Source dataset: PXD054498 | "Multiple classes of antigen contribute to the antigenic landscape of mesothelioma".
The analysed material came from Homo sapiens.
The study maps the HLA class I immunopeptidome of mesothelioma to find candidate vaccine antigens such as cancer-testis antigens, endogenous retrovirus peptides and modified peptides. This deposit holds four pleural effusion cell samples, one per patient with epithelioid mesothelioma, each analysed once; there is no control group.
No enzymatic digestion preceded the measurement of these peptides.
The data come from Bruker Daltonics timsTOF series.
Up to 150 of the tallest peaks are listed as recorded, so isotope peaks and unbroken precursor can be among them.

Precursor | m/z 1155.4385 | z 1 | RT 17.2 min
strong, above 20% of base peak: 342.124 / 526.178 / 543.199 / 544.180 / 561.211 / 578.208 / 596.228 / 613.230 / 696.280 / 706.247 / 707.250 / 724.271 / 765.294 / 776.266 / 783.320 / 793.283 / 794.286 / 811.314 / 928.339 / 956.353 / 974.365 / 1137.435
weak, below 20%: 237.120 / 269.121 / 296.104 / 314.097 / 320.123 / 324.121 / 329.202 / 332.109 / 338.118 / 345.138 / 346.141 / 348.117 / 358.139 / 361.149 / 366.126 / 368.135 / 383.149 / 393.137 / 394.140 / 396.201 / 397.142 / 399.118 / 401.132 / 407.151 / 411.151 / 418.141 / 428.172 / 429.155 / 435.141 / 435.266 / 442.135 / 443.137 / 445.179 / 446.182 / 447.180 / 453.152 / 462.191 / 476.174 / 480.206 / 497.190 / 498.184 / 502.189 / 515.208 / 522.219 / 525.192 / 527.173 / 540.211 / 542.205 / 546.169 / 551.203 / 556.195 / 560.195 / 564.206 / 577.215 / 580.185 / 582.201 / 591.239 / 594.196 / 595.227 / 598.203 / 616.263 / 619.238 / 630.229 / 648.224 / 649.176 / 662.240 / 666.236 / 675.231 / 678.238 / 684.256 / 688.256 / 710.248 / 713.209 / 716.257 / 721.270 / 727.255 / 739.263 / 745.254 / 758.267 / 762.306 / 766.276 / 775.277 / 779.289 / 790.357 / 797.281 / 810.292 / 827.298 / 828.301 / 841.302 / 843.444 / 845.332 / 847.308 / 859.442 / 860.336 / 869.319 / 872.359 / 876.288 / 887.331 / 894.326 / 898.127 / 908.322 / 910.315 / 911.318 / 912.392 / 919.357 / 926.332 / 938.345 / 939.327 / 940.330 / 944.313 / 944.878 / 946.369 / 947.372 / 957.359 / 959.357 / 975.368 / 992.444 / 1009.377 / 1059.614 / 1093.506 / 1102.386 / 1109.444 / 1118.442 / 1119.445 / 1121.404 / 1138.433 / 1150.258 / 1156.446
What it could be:
#1 QTESDYSYY (prob. 99%)
Modifications: none
Molecular formula: C51H66N10O21
Theoretical neutral mass: 1154.4404 Da
Intensity explained: 48%
Bond coverage: 7 of 8
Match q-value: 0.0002
Protein: UDP-glucose:glycoprotein glucosyltransferase 2 (UGGT2, Q9NYU1)
Observed mass: 1154.431 Da
Order not fixed by the main ion series: Q1-T2
Ion assignments:
  314.097 int ESD-H2O
  332.109 int ESD
  345.138 y2
  346.141 y2 M+1
  348.117 int SDY-H2O
  366.126 int SDY
  428.172 b4-H2O
  429.155 b4-NH3
  453.152 int SDYS
  543.199 b5-H2O
  544.180 b5-NH3
  561.211 b5
  577.215 y4-H2O
  595.227 y4
  696.280 a6
  706.247 b6-H2O
  707.250 b6-H2O M+1
  710.248 y5
  724.271 b6
  779.289 y6-H2O
  793.283 b7-H2O
  794.286 b7-H2O M+1
  797.281 y6
  811.314 b7
  908.322 y7-H2O
  926.332 y7
  946.369 a8
  947.372 a8 M+1
  956.353 b8-H2O
  957.359 b8-H2O M+1
  974.365 b8
  975.368 b8 M+1
  1009.377 y8-H2O
  1137.435 parent-H2O
  1138.433 parent-H2O M+1